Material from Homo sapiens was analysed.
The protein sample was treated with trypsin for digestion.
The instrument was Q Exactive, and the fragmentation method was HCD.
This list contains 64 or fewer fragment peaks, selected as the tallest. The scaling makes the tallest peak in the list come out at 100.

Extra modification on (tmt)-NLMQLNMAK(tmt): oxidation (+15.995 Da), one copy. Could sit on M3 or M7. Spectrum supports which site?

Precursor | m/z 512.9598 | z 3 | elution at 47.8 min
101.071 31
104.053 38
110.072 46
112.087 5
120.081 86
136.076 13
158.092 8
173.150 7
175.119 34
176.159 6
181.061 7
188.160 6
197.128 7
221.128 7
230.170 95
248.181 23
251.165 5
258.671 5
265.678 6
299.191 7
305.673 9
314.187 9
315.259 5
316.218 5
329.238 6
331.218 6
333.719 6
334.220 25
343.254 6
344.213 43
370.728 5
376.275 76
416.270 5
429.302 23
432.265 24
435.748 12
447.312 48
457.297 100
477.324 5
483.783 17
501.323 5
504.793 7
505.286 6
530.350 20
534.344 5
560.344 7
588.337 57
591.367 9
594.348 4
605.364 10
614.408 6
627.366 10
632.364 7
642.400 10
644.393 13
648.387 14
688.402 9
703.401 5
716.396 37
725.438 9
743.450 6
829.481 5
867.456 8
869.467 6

The modification is located at M7, i.e. (tmt)-NLMQLNM(ox)AK(tmt). The ion evidence from b3 at 588.337, b4 at 716.396 and b5 at 829.481 matches a modified M7 and not a modification on M3.

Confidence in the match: very high, 99%
Explained peaks:
ion	m/z
y1	376.275
y2	447.312
y3	594.348
b1	344.213
b2	457.297
b3	588.337
b4	716.396
b5	829.481
y3-CH4SO	530.350
y4-CH4SO	644.393
a1	316.218
a2	429.302
a3	560.344
a4	688.402
immonium Q	101.071
immonium M	104.053
intact tag	230.170